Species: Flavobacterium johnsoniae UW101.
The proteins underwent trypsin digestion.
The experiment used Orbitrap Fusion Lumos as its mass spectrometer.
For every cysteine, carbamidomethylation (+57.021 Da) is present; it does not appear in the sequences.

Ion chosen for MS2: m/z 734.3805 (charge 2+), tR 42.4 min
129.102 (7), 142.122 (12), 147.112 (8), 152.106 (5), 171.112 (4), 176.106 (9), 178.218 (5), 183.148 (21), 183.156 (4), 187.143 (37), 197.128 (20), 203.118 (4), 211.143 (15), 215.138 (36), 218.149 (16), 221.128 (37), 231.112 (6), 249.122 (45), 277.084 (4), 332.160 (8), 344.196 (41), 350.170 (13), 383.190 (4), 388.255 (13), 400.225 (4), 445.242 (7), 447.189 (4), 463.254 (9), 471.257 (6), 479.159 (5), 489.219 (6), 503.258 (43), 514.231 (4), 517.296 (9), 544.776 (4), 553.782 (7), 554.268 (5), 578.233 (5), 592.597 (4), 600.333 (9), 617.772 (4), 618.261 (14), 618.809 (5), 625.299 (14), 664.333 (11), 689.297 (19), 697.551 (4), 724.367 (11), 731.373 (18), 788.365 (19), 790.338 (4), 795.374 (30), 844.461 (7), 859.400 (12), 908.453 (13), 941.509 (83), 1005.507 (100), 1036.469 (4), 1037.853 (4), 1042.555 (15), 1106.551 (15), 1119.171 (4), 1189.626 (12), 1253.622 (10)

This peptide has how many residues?
13 amino acid residues.

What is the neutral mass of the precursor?
1466.746 Da; that is (m/z − 1.00728) times 2.

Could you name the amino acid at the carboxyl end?
The residue is lysine (K).

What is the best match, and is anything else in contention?
LTFTPIMM(+15.99)EAVAK, 0.95

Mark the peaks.
- y1, 147.112
- y2, 218.149
- y4, 388.255
- y5, 517.296
- y6, 664.333
- y7, 795.374
- y8, 908.453
- y9, 1005.507
- y9^2+, 503.258
- y10, 1106.551
- y10^2+, 553.782
- y11, 1253.622
- b2, 215.138
- b4, 463.254
- y1-H2O, 129.102
- y6-CH4SO, 600.333
- y7-CH4SO, 731.373
- y8-CH4SO, 844.461
- y9-CH4SO, 941.509
- y9-CH4SO^2+, 471.257
- y10-CH4SO, 1042.555
- y10-H2O^2+, 544.776
- y11-CH4SO, 1189.626
- y11-NH3^2+, 618.809
- b2-H2O, 197.128
- b3-H2O, 344.196
- b4-H2O, 445.242
- a2, 187.143
- internal-AV, 171.112
- internal-PI-CO, 183.148
- internal-PI, 211.143
- internal-TF-CO, 221.128
- internal-TF-H2O, 231.112
- internal-TF, 249.122
- internal-M(+15.99)E, 277.084
- internal-TFT-H2O, 332.160
- internal-TFT, 350.170
- internal-M(+15.99)EAV, 447.189
- internal-MM(+15.99)EA, 479.159
- internal-PIMM(+15.99), 489.219
- internal-PIMM(+15.99)E, 618.261
- internal-PIMM(+15.99)EA, 689.297

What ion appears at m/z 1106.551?
That's y10 at m/z 1106.551, in other words the last 10 residues (TPIMMEAVAK), charge 1+.